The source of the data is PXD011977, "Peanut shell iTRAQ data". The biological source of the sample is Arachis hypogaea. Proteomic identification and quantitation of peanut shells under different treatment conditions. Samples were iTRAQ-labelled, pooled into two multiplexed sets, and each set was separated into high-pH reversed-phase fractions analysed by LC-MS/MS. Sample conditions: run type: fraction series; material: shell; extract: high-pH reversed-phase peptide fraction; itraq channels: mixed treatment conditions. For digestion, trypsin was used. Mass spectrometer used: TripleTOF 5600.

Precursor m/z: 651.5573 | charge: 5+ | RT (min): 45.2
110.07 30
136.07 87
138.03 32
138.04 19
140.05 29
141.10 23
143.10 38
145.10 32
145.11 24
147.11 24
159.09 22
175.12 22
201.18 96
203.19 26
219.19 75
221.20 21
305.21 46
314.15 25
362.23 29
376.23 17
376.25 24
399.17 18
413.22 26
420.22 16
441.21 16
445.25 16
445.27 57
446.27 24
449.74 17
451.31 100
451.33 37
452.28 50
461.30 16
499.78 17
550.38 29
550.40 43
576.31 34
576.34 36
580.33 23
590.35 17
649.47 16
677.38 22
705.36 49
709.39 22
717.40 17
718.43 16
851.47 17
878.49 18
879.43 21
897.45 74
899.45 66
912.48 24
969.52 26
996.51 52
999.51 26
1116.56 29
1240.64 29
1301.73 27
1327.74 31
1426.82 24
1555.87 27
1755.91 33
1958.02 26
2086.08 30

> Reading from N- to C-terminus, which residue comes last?
Lysine, K.

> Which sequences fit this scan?
1) (itraq8)-FQEEGK(itraq8)VEAEMAQVGAEYVVK(itraq8) [0.99]

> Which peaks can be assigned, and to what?
451.31 [y1], 136.07 [imm(Y)], 452.28 [b1], 305.21 [cleaved tag], 550.40 [y2], 576.34 [y8-NH3²⁺], 1755.91 [b10], 1327.74 [b6], 2086.08 [b13], 1555.87 [b8], 1958.02 [b12], 1426.82 [b7], 580.33 [b2], 709.39 [b3], 878.49 [b10²⁺]

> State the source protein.
soluble epoxide hydrolase (Ahy_A06g027358, A0A445CNF8), residues 154 to 174.

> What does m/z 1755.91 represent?
The ion b10 gives the peak at m/z 1755.91; it corresponds to the first 10 residues (FQEEGKVEAE), charge 1+.